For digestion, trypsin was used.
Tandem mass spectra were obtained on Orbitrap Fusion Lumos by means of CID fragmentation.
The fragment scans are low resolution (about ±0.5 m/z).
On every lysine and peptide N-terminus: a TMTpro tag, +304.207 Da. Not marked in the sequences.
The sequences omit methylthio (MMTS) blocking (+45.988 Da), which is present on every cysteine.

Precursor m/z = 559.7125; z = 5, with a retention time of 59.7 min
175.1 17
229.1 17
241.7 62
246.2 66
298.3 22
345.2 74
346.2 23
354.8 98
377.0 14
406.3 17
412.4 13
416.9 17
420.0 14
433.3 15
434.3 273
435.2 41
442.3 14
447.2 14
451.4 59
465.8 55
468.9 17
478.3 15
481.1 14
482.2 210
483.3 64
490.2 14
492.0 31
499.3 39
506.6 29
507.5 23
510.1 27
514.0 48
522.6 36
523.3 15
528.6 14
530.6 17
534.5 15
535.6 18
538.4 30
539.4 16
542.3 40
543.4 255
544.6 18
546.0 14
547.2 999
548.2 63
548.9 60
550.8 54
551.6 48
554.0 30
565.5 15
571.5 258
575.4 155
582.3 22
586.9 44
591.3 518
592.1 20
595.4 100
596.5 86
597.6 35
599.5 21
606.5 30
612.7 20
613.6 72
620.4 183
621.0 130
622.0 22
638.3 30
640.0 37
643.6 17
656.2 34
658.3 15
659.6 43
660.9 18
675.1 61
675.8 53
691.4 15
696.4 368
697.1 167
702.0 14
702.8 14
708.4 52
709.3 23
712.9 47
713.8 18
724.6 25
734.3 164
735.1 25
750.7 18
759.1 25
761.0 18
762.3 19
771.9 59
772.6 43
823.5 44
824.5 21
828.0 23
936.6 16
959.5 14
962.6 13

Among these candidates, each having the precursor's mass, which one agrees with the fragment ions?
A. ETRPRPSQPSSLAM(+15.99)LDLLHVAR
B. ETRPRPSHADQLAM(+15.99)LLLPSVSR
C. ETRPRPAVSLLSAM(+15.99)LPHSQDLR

A; ETRPRPSQPSSLAM(+15.99)LDLLHVAR. Counting the matched b and y ions gives 31 for A, 14 for B and 13 for C.

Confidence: firm
Fragment annotation: 246.2 is y(2)+ | 345.2 is y(3)+ | 354.8 is y(6)++ | 434.3 is b(1)+ | 435.2 is b(1)+ 13C | 482.2 is y(4)+ | 483.3 is y(4)+ 13C | 571.5 is b(13)+++ | 595.4 is y(5)+ | 696.4 is b(16)+++ | 708.4 is y(6)+ | 709.3 is y(6)+ 13C | 734.3 is b(17)+++ | 823.5 is y(7)+ | 824.5 is y(7)+ 13C